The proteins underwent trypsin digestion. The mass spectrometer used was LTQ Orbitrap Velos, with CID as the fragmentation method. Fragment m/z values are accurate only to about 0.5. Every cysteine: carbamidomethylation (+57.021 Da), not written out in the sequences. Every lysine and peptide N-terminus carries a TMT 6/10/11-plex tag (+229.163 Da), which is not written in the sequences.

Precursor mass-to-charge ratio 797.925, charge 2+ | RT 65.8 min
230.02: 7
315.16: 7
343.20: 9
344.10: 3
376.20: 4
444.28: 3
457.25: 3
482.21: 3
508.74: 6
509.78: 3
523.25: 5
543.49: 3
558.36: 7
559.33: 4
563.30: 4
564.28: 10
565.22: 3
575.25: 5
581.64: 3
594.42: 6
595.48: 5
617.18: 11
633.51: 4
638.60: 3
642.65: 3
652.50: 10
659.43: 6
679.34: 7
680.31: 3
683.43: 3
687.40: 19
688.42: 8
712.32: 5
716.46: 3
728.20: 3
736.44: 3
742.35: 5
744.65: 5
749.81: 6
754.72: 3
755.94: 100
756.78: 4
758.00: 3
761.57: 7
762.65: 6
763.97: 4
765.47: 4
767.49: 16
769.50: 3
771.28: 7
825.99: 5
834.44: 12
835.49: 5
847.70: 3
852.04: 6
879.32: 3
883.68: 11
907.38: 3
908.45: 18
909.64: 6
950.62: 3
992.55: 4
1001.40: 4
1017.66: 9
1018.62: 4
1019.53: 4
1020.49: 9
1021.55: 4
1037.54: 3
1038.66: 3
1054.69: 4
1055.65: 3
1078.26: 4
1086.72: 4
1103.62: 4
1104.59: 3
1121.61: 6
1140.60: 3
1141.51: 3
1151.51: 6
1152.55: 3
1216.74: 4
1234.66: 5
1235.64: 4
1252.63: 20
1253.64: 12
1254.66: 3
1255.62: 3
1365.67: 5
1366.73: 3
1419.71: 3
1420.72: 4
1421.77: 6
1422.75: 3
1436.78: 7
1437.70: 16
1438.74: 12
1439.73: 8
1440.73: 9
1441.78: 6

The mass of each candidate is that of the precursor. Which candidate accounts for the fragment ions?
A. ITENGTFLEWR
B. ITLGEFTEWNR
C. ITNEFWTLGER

Answer: C
The number of matched b and y ions is 10 for A, 7 for B and 15 for C.

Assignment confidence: secure
Peaks accounted for:
m/z 315.16: a1+
m/z 343.20: b1+
m/z 444.28: b2+
m/z 457.25: y4-NH3+
m/z 558.36: b3+
m/z 575.25: y5+
m/z 659.43: a4+
m/z 687.40: b4+
m/z 688.42: b4+ isotope
m/z 834.44: b5+
m/z 835.49: b5+ isotope
m/z 908.45: y7+
m/z 909.64: y7+ isotope
m/z 992.55: a6+
m/z 1019.53: y8-H2O+
m/z 1020.49: b6+
m/z 1021.55: b6+ isotope
m/z 1037.54: y8+
m/z 1038.66: y8+ isotope
m/z 1103.62: b7-H2O+
m/z 1121.61: b7+
m/z 1151.51: y9+
m/z 1152.55: y9+ isotope
m/z 1216.74: b8-H2O+
m/z 1252.63: y10+
m/z 1253.64: y10+ isotope
m/z 1420.72: b10+